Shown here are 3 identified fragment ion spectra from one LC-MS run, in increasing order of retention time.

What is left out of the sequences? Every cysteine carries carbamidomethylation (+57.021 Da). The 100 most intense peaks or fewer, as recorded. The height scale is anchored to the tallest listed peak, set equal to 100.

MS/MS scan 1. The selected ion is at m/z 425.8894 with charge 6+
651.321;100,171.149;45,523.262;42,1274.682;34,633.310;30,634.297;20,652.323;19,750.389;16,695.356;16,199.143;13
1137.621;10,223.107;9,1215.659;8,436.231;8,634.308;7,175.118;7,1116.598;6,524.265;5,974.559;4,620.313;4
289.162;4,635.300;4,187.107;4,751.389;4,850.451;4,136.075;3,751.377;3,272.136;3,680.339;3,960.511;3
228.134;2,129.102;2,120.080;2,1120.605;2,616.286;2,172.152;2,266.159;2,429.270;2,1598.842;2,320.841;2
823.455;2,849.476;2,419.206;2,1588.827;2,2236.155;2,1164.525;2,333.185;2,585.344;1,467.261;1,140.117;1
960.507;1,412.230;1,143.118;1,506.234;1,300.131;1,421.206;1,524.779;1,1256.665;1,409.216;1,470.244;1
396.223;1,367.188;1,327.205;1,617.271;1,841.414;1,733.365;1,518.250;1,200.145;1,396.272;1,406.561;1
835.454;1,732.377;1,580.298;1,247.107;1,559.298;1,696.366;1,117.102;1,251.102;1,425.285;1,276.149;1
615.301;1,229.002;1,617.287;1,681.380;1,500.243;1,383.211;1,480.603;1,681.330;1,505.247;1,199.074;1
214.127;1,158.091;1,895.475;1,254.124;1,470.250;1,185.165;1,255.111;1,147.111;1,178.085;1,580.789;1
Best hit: SYGRPISGQM(ox)EIVGVHKPQHGTR (90%)
Modified residues: oxidation on M10
Source protein: GH21273p (BEST:LD29996, Q9VNA3)
Organism: Drosophila melanogaster
Peak assignments:
136.075 Imm-Y
158.091 y1-17
175.118 y1
223.107 a2
251.102 b2
272.136 b5-18^2
320.841 y8^3
333.185 y3
412.230 y7^2
470.244 y4
580.298 y5-18
695.356 y6
823.455 y7
960.511 y8
1116.598 y10
1215.659 y11

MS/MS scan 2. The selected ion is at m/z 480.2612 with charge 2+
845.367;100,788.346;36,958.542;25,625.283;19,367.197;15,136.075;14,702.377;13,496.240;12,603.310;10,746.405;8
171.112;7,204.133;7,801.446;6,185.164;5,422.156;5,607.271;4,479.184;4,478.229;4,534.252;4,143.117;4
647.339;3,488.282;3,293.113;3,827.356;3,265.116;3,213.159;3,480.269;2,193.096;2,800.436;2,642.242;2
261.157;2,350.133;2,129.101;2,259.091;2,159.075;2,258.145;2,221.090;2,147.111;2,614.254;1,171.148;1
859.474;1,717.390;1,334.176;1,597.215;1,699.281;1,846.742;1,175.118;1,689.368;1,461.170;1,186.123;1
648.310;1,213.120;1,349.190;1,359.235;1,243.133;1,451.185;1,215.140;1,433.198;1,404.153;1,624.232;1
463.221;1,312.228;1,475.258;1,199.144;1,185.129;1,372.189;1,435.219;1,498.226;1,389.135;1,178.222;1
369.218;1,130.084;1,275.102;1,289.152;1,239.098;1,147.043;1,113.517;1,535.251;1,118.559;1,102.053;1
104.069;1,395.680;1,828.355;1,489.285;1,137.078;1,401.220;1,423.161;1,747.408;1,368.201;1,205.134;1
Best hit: SAVVDEAIR (90%)
Modified residues: none
Peak assignments:
159.075 b2
175.118 y1
258.145 b3
488.282 y4
489.285 y4+i
603.310 y5
702.377 y6
801.446 y7
Probable second peptide in the scan: LGYEEYGK (2+, m/z 479.73): y1 147.111, b2 171.112, y2 204.133, b3 334.176, y3 367.197, b4 463.221, y4 496.240, y5 625.283, y6 788.346, y7 845.367

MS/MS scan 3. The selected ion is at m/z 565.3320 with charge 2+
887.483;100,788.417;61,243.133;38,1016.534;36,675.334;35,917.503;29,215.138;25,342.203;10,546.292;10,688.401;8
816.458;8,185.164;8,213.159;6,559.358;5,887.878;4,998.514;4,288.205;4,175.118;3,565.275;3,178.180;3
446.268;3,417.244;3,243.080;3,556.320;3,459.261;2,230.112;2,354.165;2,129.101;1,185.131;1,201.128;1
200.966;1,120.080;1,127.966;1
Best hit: VLTQELASLR (99%)
Modified residues: none
Source protein: Golgin-84 (Golgin84, Q8SZ63)
Organism: Drosophila melanogaster
Peak assignments:
175.118 y1
185.164 a2
213.159 b2
288.205 y2
446.268 y4
459.261 y8^2
556.320 precursor-18^2
559.358 y5
688.401 y6
816.458 y7
917.503 y8

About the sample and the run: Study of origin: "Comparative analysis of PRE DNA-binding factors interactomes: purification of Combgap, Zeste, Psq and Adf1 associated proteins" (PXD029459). This sample is of Drosophila melanogaster origin. Enzyme: trypsin. These spectra were measured on Orbitrap Fusion Lumos.